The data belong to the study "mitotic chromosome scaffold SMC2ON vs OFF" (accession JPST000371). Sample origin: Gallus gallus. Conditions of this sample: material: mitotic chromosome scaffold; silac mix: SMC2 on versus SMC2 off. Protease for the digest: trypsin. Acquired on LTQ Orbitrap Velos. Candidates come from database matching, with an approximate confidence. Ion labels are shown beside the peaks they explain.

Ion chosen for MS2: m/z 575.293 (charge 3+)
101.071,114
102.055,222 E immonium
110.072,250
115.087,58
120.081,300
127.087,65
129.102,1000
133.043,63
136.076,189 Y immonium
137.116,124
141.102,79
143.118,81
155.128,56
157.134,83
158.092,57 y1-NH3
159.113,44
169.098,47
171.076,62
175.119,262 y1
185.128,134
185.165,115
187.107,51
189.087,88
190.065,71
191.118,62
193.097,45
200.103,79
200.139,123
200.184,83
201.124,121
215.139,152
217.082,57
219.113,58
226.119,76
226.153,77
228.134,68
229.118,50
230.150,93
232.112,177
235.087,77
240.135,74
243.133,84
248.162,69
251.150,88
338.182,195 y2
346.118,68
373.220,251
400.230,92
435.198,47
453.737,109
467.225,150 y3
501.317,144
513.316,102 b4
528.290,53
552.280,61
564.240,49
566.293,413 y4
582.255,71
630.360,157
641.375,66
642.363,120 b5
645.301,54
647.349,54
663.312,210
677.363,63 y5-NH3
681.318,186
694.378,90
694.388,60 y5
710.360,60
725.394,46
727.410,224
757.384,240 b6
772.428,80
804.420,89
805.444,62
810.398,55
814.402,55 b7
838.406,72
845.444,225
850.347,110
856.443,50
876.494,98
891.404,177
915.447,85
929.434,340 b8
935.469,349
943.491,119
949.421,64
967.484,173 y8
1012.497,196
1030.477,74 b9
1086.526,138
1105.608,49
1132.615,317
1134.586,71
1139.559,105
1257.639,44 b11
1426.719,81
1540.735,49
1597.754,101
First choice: (+57.02)-RISVEDGDTKVEYR
Match probability: 50%
Could also be: -
Precursor neutral mass: 1722.857 Da